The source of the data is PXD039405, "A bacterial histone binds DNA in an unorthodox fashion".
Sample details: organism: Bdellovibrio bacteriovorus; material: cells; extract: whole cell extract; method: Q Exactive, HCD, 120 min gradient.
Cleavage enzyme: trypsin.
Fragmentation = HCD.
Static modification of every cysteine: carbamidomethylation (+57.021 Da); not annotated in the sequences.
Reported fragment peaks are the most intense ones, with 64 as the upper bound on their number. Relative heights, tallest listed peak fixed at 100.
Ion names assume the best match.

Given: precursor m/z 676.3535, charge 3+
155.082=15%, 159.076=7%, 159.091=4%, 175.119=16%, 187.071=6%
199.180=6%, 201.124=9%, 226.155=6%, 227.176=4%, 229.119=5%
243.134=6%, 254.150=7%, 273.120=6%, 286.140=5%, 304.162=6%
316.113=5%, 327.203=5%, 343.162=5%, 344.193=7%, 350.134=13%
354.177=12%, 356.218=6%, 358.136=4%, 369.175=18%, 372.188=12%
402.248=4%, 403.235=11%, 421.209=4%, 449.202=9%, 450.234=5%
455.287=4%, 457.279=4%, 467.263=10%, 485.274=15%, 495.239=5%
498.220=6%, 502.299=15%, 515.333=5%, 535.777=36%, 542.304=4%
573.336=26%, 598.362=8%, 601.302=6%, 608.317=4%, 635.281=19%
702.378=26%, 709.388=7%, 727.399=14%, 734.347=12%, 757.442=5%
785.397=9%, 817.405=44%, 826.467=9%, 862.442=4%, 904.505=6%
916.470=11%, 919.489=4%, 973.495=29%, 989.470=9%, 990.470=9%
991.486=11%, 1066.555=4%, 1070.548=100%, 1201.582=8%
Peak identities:
y1	175.119
y2	304.162
y3	403.235
y4	502.299
y5	573.336
y6	702.378
y7	817.405
y8	916.470
y9	973.495
y10	1070.548
y10^2+	535.777
y11	1201.582
y11^2+	601.302
b2	159.076
b4	273.120
b5	372.188
b6	485.274
b7	598.362
b8	727.399
b9	826.467
b5-H2O	354.177
b6-H2O	467.263
b8-H2O	709.388
a5	344.193
a6	457.279
internal-PG	155.082
internal-LI-CO	199.180
internal-EV-CO	201.124
internal-LI	227.176
internal-EV	229.119
internal-IE	243.134
internal-PGV	254.150
internal-DEA	316.113
internal-GGVL	327.203
internal-LIE	356.218
internal-PGVD	369.175
internal-VLIE	455.287
internal-PGVDE	498.220
Sequence: SAGGVLIEVMPGVDEAVVER
Confidence: almost certain
PTMs: none
Formula: C87H147N23O30S
Monoisotopic mass: 2026.0405 Da
Precursor error: -0.9 ppm
Matched intensity: 75%
Bond coverage: 17 of 19
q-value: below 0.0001
Taxon: Bdellovibrio bacteriovorus